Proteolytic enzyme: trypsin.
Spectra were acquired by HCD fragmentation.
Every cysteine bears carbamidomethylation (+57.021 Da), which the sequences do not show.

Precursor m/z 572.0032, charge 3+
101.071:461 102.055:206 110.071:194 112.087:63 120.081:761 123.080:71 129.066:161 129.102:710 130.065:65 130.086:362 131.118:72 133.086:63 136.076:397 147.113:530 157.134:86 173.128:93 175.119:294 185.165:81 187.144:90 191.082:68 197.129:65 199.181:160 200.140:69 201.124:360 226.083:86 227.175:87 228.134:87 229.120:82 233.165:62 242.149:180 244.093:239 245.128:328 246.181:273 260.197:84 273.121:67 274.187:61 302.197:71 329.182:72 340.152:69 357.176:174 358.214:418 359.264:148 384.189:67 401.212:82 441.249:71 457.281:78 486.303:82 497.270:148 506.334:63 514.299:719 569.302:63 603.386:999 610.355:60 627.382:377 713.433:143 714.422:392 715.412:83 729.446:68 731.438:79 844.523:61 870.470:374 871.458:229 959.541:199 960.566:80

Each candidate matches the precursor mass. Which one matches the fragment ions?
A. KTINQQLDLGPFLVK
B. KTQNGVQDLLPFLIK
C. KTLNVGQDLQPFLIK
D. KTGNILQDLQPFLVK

Answer: D, KTGNILQDLQPFLVK.

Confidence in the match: firm, 99%
What each peak is:
y5 603.386
F immonium 120.081
b5 514.299
y1-18 129.102
y1 147.113
Q immonium 101.071
PFL internal 358.214
y12(2+) 714.422
b6 627.382
b8 870.470
y1-17 130.086
DL-28 internal 201.124
PF internal 245.128
y2 246.181
QD internal 244.093
LQ internal 242.149
LQD internal 357.176
IL-28 internal 199.181
y3 359.264
b5-17 497.270
NI internal 228.134
IL internal 227.175
a5 486.303
DL internal 229.120
b4 401.212
y6 731.438
PFLV internal 457.281
y5(2+) 302.197
NI-28 internal 200.140
TGN internal 273.121
b4-17 384.189
y4 506.334
y7 844.523
b6-17 610.355